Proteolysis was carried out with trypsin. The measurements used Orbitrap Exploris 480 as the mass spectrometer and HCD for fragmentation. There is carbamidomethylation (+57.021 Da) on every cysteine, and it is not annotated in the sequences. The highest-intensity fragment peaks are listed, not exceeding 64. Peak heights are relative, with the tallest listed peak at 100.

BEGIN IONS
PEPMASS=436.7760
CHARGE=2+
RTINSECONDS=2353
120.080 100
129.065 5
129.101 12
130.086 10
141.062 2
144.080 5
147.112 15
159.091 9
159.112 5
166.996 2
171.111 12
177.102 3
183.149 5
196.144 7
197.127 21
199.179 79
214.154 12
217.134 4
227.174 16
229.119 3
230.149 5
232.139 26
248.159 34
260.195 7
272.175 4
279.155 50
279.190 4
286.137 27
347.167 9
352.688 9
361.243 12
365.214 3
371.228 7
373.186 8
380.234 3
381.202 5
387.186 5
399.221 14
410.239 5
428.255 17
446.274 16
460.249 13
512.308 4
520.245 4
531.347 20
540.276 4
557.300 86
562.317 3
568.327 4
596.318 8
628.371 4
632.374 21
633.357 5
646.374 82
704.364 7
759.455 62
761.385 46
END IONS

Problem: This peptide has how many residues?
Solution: It has 8 residues.

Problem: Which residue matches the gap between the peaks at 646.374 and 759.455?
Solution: The two peaks differ by 113.081; this matches leucine or isoleucine (L/I), residue mass 113.084.

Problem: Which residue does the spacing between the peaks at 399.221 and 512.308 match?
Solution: The spacing comes out at 113.087. That corresponds to leucine or isoleucine (L/I), residue mass 113.084.

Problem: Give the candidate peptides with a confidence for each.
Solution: ILDGLITK (near certain)

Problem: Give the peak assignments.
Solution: y1-H2O at 129.101; y1-NH3 at 130.086; y1 at 147.112; a2 at 199.179; b2 at 227.174; y2-H2O at 230.149; y2 at 248.159; internal LDG at 286.137; y3 at 361.243; y7-H2O++ at 371.228; y7++ at 380.234; b4 at 399.221; b5 at 512.308; y5 at 531.347; y6 at 646.374; y7 at 759.455

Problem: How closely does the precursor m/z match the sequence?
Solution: Calculation gives m/z 436.7762, hence an error of -0.5 ppm.